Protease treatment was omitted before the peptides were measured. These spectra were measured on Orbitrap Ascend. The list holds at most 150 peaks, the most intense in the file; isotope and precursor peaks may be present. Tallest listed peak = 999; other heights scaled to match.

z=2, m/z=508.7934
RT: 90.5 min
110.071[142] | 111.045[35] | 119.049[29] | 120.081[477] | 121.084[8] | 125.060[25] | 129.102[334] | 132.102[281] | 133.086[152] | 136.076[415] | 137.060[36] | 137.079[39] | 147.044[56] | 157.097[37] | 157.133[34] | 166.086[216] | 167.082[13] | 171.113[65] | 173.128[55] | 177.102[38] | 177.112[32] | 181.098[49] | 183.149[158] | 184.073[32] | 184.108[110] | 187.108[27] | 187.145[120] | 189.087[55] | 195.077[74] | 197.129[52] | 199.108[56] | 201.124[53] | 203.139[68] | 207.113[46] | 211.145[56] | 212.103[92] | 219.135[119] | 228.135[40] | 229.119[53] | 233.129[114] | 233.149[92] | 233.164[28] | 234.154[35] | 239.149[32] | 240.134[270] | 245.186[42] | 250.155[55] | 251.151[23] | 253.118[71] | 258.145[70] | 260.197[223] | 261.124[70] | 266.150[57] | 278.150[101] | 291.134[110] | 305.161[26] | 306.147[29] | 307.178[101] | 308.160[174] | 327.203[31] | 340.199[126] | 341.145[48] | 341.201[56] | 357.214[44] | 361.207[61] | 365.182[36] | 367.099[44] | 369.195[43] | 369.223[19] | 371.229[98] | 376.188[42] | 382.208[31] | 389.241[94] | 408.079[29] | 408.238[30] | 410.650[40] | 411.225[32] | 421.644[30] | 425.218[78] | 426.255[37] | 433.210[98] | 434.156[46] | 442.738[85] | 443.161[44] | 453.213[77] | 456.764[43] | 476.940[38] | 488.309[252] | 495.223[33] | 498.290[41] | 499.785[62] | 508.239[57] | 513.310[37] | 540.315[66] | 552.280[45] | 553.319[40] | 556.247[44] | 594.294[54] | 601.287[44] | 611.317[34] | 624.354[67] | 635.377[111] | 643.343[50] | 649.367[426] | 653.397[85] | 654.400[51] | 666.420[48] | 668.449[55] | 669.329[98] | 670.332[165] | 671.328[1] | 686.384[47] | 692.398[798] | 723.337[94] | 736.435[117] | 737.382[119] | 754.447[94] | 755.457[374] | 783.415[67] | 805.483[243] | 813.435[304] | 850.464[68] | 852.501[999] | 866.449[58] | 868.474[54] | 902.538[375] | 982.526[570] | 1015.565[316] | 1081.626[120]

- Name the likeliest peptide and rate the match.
  NPIGFVEKL
Confidence: very strong, 99%

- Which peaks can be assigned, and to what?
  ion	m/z
Imm-F	120.081
Imm-F isotope	121.084
y1	132.102
a2	184.108
b2-NH3	195.077
b2	212.103
y2	260.197
b3-H2O	307.178
b3-NH3	308.160
internal VEK	357.214
b4-NH3	365.182
y3-H2O	371.229
internal FVE	376.188
b4	382.208
y3	389.241
internal GFVE	433.210
y4	488.309
precursor-H2O 2+	499.785
b6-NH3	611.317
y5	635.377
internal PIGFVE	643.343
y6	692.398
y7	805.483
y8	902.538